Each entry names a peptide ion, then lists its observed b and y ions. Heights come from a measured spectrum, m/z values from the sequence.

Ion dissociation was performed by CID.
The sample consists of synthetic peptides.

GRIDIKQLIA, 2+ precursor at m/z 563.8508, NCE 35
203.139 3 y2
214.130 5 b2
316.223 1 y3
327.214 2 b3
342.214 6 b6++
406.243 9 b7++
442.241 42 b4
444.282 4 y4
462.785 32 b8++
519.327 87 b9++
535.340 5 y9++
555.325 100 b5
572.377 16 y5
683.420 30 b6
685.461 15 y6
811.478 13 b7
913.572 1 y8
924.562 8 b8

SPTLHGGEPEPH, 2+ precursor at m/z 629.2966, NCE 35
185.092 2 b2
253.130 38 y2
286.140 2 b3
297.156 3 b6++
325.666 3 b7++
333.148 2 y6++
382.172 8 y3
399.224 6 b4
430.188 17 y8++
438.714 2 b9++
479.225 45 y4
486.730 9 y9++
503.235 3 b10++
536.283 34 b5
537.254 23 y10++
551.762 9 b11++
585.781 20 y11++
593.304 17 b6
608.267 20 y5
650.326 4 b7
665.289 10 y6
722.310 37 y7
779.368 49 b8
859.369 56 y8
876.421 3 b9
972.453 10 y9
1005.464 100 b10
1073.501 4 y10
1102.516 6 b11

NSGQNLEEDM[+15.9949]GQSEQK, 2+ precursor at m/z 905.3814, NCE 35
259.104 2 b3
275.171 2 y2
387.162 12 b4
404.214 1 y3
491.246 33 y4
501.205 11 b5
534.219 2 y9++
614.289 11 b6
619.305 9 y5
655.282 4 y11++
676.326 32 y6
743.332 2 b7
776.333 22 y13++
804.844 46 y14++
823.361 41 y7
848.360 25 y15++
872.374 11 b8
938.388 48 y8
987.401 26 b9
1067.431 79 y9
1134.437 2 b10
1196.474 100 y10
1309.558 38 y11
1319.517 23 b12
1406.549 2 b13
1423.601 48 y12
1535.591 19 b14
1608.681 2 y14
1663.650 5 b15

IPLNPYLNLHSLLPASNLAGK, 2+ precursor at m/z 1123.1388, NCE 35
388.255 3 y4
438.271 6 b4
502.298 4 y5
535.324 1 b5
589.330 7 y6
660.367 2 y7
660.885 2 y13++
688.390 2 b12++
698.387 7 b6
717.907 1 y14++
744.932 2 b13++
757.420 100 y8
774.449 2 y15++
793.459 1 b14++
811.471 7 b7
828.977 2 b15++
855.981 2 y16++
870.504 27 y9
872.493 4 b16++
904.507 31 y17++
925.514 6 b8
929.515 5 b17++
961.528 28 y18++
983.588 12 y10
986.057 6 b18++
1018.070 12 y19++
1021.575 14 b19++
1038.598 8 b9
1050.086 6 b20++
1066.597 27 y20++
1070.620 32 y11
1175.657 19 b10
1207.679 29 y12
1262.689 10 b11
1320.763 11 y13
1375.773 29 b12
1434.806 21 y14
1488.857 69 b13
1547.890 8 y15
1656.947 4 b15
1710.954 3 y16
1743.979 3 b16
1808.006 15 y17
1858.022 1 b17
1922.049 2 y18
1971.106 2 b18

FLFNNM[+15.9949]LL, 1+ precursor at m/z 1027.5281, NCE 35
392.221 5 y3
408.228 3 b3
506.264 17 y4
522.271 7 b4
620.307 27 y5
636.314 42 b5
767.376 85 y6
783.349 46 b6
880.460 8 y7
896.433 100 b7

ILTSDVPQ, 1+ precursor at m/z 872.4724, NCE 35
244.129 2 y2
328.223 2 b3
343.198 2 y3
415.255 2 b4
458.225 1 y4
530.282 4 b5
629.350 100 b6
646.304 3 y6
726.403 4 b7
759.388 66 y7

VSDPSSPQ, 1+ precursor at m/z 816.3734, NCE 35
244.129 16 y2
331.161 5 y3
515.246 39 y5
573.251 100 b6
630.273 13 y6
670.304 6 b7
717.305 2 y7

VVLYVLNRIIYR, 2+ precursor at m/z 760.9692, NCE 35
312.228 30 b3
338.182 25 y2
417.751 3 y6++
451.266 27 y3
474.293 7 y7++
475.292 36 b4
479.298 15 b8++
523.827 13 y8++
535.840 4 b9++
564.350 40 y4
574.360 45 b5
592.382 1 b10++
605.359 21 y9++
661.901 52 y10++
673.913 13 b11++
687.444 31 b6
711.435 19 y11++
720.452 19 y5
801.487 13 b7
834.494 30 y6
947.578 34 y7
957.588 31 b8
1046.647 21 y8
1070.672 34 b9
1183.756 67 b10
1209.710 7 y9
1322.794 4 y10
1346.819 100 b11
1421.863 1 y11

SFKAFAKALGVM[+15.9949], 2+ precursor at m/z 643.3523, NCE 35
235.108 3 b2
265.122 6 y2
322.143 12 y3
353.202 1 y7++
363.203 9 b3
426.242 1 b8++
426.736 2 y8++
434.240 44 b4
435.227 20 y4
462.255 1 y9++
482.784 7 b9++
506.264 16 y5
511.295 3 b10++
526.302 90 y10++
560.829 25 b11++
581.308 28 b5
599.836 7 y11++
634.359 46 y6
652.345 17 b6
705.396 51 y7
780.440 16 b7
851.477 16 b8
852.465 87 y8
923.502 100 y9
964.561 48 b9
1021.583 9 b10
1051.597 8 y10
1120.651 43 b11

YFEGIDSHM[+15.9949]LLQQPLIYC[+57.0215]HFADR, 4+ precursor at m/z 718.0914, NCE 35
311.139 5 b2
440.182 2 b3
605.266 2 b10++
610.287 1 b5
646.316 14 y10++
661.808 4 b11++
686.673 2 y16+++
754.026 13 y18+++
774.375 6 y12++
789.867 6 b13++
791.721 4 y19+++
805.341 1 y6
810.728 25 y20+++
830.917 3 y13++
853.742 100 y21+++
887.459 2 y14++
902.765 13 y22+++
960.977 2 y15++
968.404 2 y7

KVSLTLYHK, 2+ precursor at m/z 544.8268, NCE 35
228.171 7 b2
284.172 8 y2
315.203 2 b3
403.245 5 b7++
428.287 6 b4
431.245 6 y7++
447.235 9 y3
471.774 17 b8++
480.779 41 y8++
529.334 7 b5
560.319 8 y4
642.419 13 b6
661.367 16 y5
774.451 9 y6
805.482 15 b7
861.483 100 y7
942.541 38 b8
960.551 68 y8

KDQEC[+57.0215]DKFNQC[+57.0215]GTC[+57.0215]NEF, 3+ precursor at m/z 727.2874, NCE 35
244.129 2 b2
409.172 1 y3
501.230 2 b4
526.229 4 b8++
569.202 4 y4
583.251 5 b9++
647.280 17 b10++
661.261 4 b5
670.250 3 y5
755.806 7 b12++
776.288 4 b6
806.330 22 b13++
886.345 25 b14++
887.302 9 y7
943.367 18 b15++
968.867 1 y15++
1007.888 100 b16++
1015.361 1 y8
1026.380 1 y16++
1129.404 1 y9

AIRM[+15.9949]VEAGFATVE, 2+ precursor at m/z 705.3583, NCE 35
247.129 6 y2
341.230 2 b3
348.177 4 y3
419.214 7 y4
488.265 2 b4
496.255 2 b9++
531.774 5 b10++
566.282 10 y5
582.298 28 b11++
587.333 21 b5
613.298 4 y11++
623.304 100 y6
631.832 29 b12++
694.341 5 y7
716.376 9 b6
787.413 13 b7
823.383 3 y8
844.435 4 b8
991.503 17 b9
1062.540 18 b10
1163.588 14 b11

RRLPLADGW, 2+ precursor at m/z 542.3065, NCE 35
205.097 1 y1
262.119 2 y2
313.210 1 b2
318.719 2 b5++
354.237 5 b6++
411.751 100 b7++
426.294 2 b3
440.262 4 b8++
448.183 2 y4
464.256 3 y8++
523.346 1 b4
658.320 4 y6
707.468 1 b6
771.404 2 y7